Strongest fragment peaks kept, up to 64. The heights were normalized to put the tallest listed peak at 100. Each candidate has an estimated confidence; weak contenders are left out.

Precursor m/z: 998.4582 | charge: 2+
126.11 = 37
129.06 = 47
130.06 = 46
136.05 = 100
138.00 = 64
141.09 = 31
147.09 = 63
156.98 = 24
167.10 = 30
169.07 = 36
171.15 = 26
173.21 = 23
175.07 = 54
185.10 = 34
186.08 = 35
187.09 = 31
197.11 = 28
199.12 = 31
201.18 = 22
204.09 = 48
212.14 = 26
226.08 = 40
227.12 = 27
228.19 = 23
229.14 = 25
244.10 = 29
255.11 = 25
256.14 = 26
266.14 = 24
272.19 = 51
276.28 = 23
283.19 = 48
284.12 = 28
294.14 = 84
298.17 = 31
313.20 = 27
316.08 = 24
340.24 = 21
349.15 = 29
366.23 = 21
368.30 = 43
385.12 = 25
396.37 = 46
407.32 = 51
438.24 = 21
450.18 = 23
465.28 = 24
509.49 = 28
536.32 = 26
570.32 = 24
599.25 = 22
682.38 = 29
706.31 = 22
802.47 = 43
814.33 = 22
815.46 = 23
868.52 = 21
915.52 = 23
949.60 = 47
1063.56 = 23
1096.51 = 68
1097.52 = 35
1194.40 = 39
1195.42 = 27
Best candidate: no confident match
Neutral mass: 1994.902 Da

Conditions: Derived from Mus musculus. What were the spectra measured on? Orbitrap Fusion Lumos. Fragment masses are of low resolution, good to about 0.5 m/z.